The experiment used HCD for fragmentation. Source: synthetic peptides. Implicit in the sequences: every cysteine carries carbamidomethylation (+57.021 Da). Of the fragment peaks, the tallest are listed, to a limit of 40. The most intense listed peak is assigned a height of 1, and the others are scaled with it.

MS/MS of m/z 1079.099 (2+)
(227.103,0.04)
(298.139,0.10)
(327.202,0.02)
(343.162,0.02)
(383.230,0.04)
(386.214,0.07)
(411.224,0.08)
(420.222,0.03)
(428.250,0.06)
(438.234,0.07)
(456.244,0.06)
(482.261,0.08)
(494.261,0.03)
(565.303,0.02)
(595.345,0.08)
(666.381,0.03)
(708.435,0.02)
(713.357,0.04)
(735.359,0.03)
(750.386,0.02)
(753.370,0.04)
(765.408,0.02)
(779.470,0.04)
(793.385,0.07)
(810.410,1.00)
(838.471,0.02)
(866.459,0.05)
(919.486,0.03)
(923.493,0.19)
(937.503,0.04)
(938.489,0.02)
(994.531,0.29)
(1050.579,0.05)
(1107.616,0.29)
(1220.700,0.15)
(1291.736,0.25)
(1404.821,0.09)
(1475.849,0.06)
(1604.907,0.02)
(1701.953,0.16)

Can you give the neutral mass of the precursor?
Subtract 1.00728 from the m/z and multiply the result by 2: 2156.183 Da.

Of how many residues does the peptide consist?
Number of residues: 22.

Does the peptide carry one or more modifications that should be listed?
Negative.

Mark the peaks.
[(386.214, "y(4)"), (713.357, "y(7) +PTE"), (810.410, "y(8) +P"), (923.493, "y(9) +L"), (994.531, "y(10) +A"), (1107.616, "y(11) +L"), (1220.700, "y(12) +I"), (1291.736, "y(13) +A"), (1404.821, "y(14) +I"), (1475.849, "y(15) +A"), (1604.907, "y(16) +E"), (1701.953, "y(17) +P"), (343.162, "b(4)"), (456.244, "b(5) +L"), (866.459, "b(9)"), (937.503, "b(10) +A"), (1050.579, "b(11) +I"), (793.385, "y(8)-NH3"), (438.234, "b(5)-H2O"), (919.486, "b(10)-H2O"), (428.250, "a(5)"), (838.471, "a(9)"), (227.103, "internal-PE"), (298.139, "internal-PEA"), (411.224, "internal-LPEA"), (482.261, "internal-PEAIA"), (595.345, "internal-PEAIAI")]

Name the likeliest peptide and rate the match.
TSGPLPEAIAILALPPTEGGPR
Chance of being right: 0.99

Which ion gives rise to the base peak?
Assignment for m/z 810.410: y(8), i.e. the last 8 residues (PPTEGGPR), charge 1+.

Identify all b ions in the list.
b4, b5, b9, b10 and b11.